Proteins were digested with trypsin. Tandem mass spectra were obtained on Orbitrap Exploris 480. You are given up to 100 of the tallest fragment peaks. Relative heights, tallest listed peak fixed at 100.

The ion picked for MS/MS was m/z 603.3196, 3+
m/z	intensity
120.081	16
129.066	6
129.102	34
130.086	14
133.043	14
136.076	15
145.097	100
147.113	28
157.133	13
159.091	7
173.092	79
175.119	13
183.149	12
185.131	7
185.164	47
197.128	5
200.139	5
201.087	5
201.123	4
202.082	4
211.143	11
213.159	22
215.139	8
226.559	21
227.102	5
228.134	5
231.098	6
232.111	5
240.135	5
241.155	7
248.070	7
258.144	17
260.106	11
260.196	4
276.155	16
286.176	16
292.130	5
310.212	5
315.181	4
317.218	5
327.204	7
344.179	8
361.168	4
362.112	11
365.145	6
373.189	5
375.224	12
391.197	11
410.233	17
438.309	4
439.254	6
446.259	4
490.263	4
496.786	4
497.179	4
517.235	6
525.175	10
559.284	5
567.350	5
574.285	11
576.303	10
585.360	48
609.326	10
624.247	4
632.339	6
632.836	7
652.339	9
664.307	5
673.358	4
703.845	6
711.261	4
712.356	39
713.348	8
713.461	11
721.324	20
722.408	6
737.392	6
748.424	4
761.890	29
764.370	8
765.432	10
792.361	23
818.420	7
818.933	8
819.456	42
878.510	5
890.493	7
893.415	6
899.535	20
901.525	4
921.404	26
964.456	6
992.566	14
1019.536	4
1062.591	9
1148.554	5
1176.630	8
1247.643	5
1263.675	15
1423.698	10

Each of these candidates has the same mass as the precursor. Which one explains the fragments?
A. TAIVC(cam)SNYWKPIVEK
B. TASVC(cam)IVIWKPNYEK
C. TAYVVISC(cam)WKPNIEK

Which one? A, TAIVC(cam)SNYWKPIVEK. Matched b and y ion counts: 15 for A, 5 for B and 4 for C.

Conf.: 0.99
Explained peaks:
ion	m/z
y1-H2O	129.102
y1-NH3	130.086
immonium C(cam)	133.043
immonium Y	136.076
a2	145.097
y1	147.113
immonium W	159.091
b2	173.092
PI-CO internal	183.149
IV-CO internal	185.164
SN internal	202.082
PI internal	211.143
IV internal	213.159
VC(cam)-CO internal	232.111
C(cam)S internal	248.070
y2-H2O	258.144
VC(cam) internal	260.106
y2	276.155
b3	286.176
PIV internal	310.212
WK internal	315.181
C(cam)SN internal	362.112
SNY internal	365.145
IVC(cam) internal	373.189
y3	375.224
KPIV internal	438.309
PIVE internal	439.254
C(cam)SNY internal	525.175
y5-H2O	567.350
y5	585.360
y10²⁺	632.339
y10²⁺ 13C	632.836
y11-NH3²⁺	703.845
y11²⁺	712.356
y6	713.461
y12²⁺	761.890
y7	899.535
y8	1062.591
y9	1176.630
y10	1263.675
y11	1423.698